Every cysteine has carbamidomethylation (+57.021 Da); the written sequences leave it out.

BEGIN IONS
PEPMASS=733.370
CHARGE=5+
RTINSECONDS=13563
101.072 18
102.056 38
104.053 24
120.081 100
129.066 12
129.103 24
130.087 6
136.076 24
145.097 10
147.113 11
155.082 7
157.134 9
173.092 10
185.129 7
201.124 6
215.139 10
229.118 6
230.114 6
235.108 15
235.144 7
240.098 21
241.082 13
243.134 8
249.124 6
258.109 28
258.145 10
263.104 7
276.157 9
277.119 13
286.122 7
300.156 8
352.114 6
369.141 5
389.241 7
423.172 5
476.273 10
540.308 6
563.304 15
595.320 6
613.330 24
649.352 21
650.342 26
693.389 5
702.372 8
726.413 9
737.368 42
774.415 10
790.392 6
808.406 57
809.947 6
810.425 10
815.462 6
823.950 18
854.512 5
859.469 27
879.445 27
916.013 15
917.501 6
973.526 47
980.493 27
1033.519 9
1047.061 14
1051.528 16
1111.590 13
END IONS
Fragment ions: {"147.113": "y1+", "276.157": "y2+", "389.241": "y3+", "476.273": "y4+", "563.304": "y5+", "650.342": "y6+", "737.368": "y7+", "808.406": "y8+", "879.445": "y9+", "980.493": "y10+", "1051.528": "y11+", "243.134": "b2+", "613.330": "b5+", "726.413": "b6+", "854.512": "b7+", "774.415": "b12++", "823.950": "b13++", "859.469": "b14++", "916.013": "b15++", "973.526": "b16++", "649.352": "b16+++", "1047.061": "b17++", "1111.590": "b18++", "129.103": "y1-H2O+", "130.087": "y1-NH3+", "258.145": "y2-H2O+", "790.392": "y8-H2O+", "1033.519": "y11-H2O+", "595.320": "b5-H2O+", "102.056": "a1+", "215.139": "a2+", "145.097": "int AT-CO", "155.082": "int AT-H2O", "157.134": "int AL-CO", "173.092": "int AT", "185.129": "int AL", "201.124": "int SL", "229.118": "int DI", "230.114": "int AAS", "235.108": "int DF-CO", "249.124": "int FE-CO", "263.104": "int DF", "277.119": "int FE", "300.156": "int ALD", "423.172": "int CYV", "104.053": "imm(M)", "120.081": "imm(F)", "136.076": "imm(Y)"}
Assignment: EIVRDIKEKLCYVALDFENEM(ox)ATAASSSSLEK (90%)
Formula: C157H256N40O56S2; Calculated monoisotopic mass: 3661.7855 Da; Intensity explained: 83%; Bonds covered: 22 of 31; Observed mass: 3661.814 Da; Order taken from the database: E1-I2, V3-D5, E8-Y12, N19-M21

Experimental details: The sample is from Homo sapiens. Recorded for this sample: material: peripheral blood mononuclear cells; treatment: inflammatory stimulation; extract: cytoplasmic protein fraction; method: Q Exactive, shotgun LC-MS/MS. enzyme=trypsin. Fragmentation technique: HCD.